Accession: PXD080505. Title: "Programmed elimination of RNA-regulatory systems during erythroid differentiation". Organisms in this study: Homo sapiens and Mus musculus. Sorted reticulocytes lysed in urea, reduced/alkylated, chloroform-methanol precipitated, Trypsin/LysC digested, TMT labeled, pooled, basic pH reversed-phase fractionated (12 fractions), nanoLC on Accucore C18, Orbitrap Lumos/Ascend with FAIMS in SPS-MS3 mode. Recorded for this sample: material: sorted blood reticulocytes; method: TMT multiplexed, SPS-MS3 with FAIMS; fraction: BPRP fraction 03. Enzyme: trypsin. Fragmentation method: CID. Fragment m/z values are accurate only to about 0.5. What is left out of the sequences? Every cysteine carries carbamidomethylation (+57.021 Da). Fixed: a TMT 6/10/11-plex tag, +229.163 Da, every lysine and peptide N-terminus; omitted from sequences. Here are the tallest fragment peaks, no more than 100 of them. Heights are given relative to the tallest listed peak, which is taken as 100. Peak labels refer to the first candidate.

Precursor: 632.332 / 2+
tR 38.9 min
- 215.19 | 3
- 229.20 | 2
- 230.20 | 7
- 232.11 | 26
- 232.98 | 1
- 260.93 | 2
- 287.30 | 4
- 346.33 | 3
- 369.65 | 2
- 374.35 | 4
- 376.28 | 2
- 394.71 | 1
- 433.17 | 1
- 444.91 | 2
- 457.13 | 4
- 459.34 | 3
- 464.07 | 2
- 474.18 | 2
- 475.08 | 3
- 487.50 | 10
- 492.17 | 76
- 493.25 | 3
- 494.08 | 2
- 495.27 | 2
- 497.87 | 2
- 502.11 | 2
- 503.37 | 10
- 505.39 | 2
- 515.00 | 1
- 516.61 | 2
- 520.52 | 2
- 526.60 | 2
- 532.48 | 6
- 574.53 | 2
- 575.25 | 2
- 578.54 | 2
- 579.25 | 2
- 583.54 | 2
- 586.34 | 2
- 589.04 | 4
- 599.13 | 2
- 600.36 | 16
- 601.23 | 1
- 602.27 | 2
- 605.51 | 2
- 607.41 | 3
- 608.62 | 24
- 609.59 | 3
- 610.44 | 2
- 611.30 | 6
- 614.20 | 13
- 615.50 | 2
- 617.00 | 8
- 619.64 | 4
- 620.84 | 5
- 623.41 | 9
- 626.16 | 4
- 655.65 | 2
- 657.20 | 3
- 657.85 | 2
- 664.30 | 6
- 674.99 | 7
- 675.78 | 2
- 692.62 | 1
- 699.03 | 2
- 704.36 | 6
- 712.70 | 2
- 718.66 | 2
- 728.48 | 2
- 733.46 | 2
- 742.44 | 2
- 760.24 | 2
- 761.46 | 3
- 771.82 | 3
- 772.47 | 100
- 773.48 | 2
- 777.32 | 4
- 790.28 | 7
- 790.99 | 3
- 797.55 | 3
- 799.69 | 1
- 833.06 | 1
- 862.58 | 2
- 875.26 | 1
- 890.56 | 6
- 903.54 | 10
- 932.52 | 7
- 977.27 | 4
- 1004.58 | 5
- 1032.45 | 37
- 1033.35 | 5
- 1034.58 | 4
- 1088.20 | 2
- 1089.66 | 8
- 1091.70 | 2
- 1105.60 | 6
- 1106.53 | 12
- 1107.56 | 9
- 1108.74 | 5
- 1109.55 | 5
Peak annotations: 232.11 is y2 +GR | 492.17 is y4 +ME | 607.41 is y5 +D | 664.30 is y6 +G | 777.32 is y7 +L | 890.56 is y8 +L | 287.30 is b1 +G | 374.35 is b2 +S | 487.50 is b3 +L | 600.36 is b4 +L | 772.47 is b6 +GD | 903.54 is b7 +M | 1032.45 is b8 +E | 1089.66 is b9 +G | 215.19 is y2-NH3 | 346.33 is a2 | 459.34 is a3 | 1004.58 is a8 | 623.41 is parent-H2O^2 | 493.25 is y4 isotope | 601.23 is b4 isotope | 773.48 is b6 isotope | 1033.35 is b8 isotope
Possible sequences:
* GSLLGDMEGR [very high]
PTMs: only the fixed ones
Calculated mass: 1262.6492 Da
Cleavages seen: 9 of 9
Protein's organism: Mus musculus
Order not fixed by the main ion series: none